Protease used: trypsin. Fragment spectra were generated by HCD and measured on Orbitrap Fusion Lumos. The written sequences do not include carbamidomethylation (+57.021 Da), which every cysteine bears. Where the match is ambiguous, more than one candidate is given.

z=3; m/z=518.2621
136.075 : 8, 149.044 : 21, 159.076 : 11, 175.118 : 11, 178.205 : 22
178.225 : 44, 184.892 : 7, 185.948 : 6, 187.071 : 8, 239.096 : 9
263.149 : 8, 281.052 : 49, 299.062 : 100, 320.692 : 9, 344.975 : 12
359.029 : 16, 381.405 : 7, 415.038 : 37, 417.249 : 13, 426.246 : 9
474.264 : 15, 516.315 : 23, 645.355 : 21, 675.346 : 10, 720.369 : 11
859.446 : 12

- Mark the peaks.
  175.118 (y(1) +R) | 417.249 (y(3) +LE) | 516.315 (y(4) +V) | 645.355 (y(5) +E) | 859.446 (y(7) +DV) | 187.071 (b(2) +DA) | 675.346 (y(10)-NH3^2) | 159.076 (a(2))

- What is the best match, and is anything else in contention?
  DAQK(gg)HDVEVLER [high]

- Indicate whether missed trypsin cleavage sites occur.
  Missed sites: 0.

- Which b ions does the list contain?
  b2.

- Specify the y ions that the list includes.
  y1, y3, y4, y5 and y7.

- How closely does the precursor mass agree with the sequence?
  That is an error of +0.2 ppm, since the calculated m/z is 518.2620.